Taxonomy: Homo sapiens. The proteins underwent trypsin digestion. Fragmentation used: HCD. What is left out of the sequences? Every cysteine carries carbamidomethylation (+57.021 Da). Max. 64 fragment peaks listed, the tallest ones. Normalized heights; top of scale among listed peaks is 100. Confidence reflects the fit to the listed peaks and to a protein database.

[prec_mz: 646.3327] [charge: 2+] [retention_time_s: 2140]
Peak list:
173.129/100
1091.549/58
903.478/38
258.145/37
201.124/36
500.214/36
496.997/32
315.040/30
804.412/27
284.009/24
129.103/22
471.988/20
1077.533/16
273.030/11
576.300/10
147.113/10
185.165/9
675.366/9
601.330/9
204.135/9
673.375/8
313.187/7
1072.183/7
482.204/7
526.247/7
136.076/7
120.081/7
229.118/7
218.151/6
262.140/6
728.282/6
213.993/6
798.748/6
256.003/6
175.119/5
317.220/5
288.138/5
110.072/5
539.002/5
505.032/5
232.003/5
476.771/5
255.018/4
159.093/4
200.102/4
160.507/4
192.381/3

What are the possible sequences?
SIGMVEVNTVDK
ID confidence: 0.99

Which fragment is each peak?
173.13: a2; 1091.55: y10; 903.48: y8; 258.15: b3; 201.12: b2; 804.41: y7; 129.10: y1-H2O; 576.30: y5; 147.11: y1; 675.37: y6; 229.12: internal VE; 262.14: y2; 288.14: internal GMV

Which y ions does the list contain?
y1, y2, y5, y6, y7, y8 and y10.

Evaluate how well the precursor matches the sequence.
Theory gives m/z 646.3318; the error is then +1.5 ppm.

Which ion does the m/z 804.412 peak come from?
That peak, m/z 804.412, is y7: the last 7 residues (EVNTVDK), charge 1+.

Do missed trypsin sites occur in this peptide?
Zero.